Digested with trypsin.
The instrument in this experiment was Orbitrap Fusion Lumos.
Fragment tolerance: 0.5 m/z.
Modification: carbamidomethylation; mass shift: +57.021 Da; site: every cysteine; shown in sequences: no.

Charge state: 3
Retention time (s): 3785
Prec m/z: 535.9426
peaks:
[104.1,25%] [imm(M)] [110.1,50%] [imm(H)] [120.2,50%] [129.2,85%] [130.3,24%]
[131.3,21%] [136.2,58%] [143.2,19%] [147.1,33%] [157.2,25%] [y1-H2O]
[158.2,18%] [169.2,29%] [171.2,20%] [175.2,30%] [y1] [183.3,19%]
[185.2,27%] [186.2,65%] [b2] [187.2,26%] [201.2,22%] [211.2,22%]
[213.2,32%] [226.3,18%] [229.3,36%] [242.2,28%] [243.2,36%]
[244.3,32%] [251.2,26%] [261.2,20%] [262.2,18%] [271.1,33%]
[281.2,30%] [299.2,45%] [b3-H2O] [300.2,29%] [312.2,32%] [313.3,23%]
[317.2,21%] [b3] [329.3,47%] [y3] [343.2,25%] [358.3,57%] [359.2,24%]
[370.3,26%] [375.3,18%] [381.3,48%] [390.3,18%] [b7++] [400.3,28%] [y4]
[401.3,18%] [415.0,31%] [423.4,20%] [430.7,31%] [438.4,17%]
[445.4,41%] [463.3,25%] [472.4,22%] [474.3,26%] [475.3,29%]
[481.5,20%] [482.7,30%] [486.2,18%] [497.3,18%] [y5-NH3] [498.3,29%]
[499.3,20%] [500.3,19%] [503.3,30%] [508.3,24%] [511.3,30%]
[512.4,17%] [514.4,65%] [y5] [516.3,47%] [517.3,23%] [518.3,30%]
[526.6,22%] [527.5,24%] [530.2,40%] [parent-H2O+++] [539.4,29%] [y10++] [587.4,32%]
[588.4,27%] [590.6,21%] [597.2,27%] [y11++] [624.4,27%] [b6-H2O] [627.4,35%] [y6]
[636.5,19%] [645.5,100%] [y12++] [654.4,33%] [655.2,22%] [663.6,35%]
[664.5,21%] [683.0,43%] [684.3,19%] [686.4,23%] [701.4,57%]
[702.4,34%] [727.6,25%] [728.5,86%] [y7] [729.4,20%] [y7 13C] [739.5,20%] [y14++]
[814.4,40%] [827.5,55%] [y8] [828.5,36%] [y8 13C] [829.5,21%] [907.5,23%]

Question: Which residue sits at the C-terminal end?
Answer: Arginine (R)

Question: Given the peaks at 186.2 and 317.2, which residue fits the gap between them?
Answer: A gap of 131.0 fits methionine (M), residue mass 131.0.

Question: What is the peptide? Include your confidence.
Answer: QGMPDLHVTLNAPGR
Match probability: 0.99
Other possibilities: none found